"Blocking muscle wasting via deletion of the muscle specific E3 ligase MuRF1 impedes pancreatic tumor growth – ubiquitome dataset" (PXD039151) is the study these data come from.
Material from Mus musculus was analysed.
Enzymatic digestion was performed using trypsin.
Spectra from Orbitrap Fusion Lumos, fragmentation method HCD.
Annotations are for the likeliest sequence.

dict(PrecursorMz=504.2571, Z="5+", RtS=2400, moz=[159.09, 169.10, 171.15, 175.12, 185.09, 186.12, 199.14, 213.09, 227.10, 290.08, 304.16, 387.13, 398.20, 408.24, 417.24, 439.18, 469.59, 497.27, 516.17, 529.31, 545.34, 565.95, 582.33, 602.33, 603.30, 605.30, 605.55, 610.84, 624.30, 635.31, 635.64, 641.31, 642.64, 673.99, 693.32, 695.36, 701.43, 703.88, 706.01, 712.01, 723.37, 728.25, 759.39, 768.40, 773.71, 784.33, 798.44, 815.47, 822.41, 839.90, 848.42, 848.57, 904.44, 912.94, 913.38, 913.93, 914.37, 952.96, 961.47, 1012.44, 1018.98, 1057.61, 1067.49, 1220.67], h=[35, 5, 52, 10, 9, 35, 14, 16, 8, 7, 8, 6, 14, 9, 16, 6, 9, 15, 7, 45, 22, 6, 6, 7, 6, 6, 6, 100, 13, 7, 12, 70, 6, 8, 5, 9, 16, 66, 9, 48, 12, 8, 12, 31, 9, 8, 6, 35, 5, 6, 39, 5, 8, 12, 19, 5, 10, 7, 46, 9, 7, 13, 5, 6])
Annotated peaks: 175.12 y1, 304.16 y2, 417.24 y3, 545.34 y4, 701.43 y6, 815.47 y7, 408.24 y7++, 1057.61 y8, 529.31 y8++, 1220.67 y9, 610.84 y9++, 703.88 y10++, 469.59 y10+++, 768.40 y11++, 848.42 y12++, 565.95 y12+++, 912.94 y13++, 961.47 y14++, 641.31 y14+++, 1018.98 y15++, 1067.49 y16++, 712.01 y16+++, 773.71 y18+++, 199.14 b2, 798.44 y7-NH3, 602.33 y9-NH3++, 695.36 y10-NH3++, 759.39 y11-H2O++, 839.90 y12-NH3++, 952.96 y14-NH3++, 171.15 a2, 185.09 PD-CO internal, 186.12 GK internal, 213.09 PD internal, 227.10 PE internal, 290.08 EC[+57.0215] internal, 387.13 PEC[+57.0215] internal, 398.20 GKPD internal, 439.18 PDPE internal, 516.17 PEC[+57.0215]E internal, 728.25 PDPEC[+57.0215]E internal, 159.09 imm W
What it could be:
1. VVGKPDPEC[+57.0215]EWYK[+114.0429]NGVKIER [0.99]
Chemical formula: C111H173N31O34S
Monoisotopic mass: 2516.2482 Da
Error: +0.4 ppm
Share of listed intensity explained: 83%
Backbone bonds with an ion: 16 of 19
Protein match: Titin (Ttn, A2ASS6)
Location: 2107-2126
Stretches of unproven order: G3-K4, G15-V16